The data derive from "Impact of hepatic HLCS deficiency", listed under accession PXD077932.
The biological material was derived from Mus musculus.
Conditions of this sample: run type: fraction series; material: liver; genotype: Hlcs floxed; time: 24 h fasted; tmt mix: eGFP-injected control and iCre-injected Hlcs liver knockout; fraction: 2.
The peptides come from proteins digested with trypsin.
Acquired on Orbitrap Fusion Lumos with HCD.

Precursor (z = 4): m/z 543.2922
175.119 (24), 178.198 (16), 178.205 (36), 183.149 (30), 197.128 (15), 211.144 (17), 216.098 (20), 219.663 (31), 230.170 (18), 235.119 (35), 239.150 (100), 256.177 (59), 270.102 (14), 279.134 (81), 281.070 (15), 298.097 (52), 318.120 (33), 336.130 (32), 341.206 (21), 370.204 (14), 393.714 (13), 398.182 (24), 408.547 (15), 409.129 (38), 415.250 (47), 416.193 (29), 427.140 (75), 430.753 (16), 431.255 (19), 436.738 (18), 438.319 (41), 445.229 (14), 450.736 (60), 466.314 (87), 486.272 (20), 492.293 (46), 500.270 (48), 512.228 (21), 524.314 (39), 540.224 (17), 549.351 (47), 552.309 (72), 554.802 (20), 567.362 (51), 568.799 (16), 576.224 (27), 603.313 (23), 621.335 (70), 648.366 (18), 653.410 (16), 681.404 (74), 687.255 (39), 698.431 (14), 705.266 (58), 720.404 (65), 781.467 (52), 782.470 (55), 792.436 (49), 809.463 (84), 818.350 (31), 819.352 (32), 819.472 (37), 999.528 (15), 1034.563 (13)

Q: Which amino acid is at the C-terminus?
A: It is arginine (R).

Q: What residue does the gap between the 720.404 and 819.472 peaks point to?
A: Between the peaks lies a gap of 99.068, matching valine (V), for which the residue mass is 99.068.

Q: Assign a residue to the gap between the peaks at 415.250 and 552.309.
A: Observed difference: 137.059. Matching residue: histidine (H). Residue mass: 137.059.

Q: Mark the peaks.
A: 175.119 (y1+); 230.170 (whole tag); 256.177 (y2-H2O+); 393.714 (b5++); 408.547 (b9+++); 415.250 (b2+); 450.736 (b6++); 492.293 (y4+); 500.270 (b7++); 524.314 (a3+); 552.309 (b3+); 568.799 (b8++); 603.313 (b9-H2O++); 621.335 (y5+); 720.404 (y6+); 819.472 (y7+); 999.528 (b7+); 1034.563 (y9+)

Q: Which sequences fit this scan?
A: [+229.1629]-ANHPHNVHSQVVEAFVR (prob. 0.99)

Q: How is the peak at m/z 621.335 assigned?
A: The ion observed at m/z 621.335 is y5+. It represents the last 5 residues (EAFVR), charge 1+.

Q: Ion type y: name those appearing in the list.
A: y1, y4, y5, y6, y7 and y9.

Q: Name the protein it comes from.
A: Death domain-containing protein CRADD (Cradd, O88843), residues 150 to 166.

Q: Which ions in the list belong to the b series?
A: b2, b3, b5, b6, b7, b8 and b9.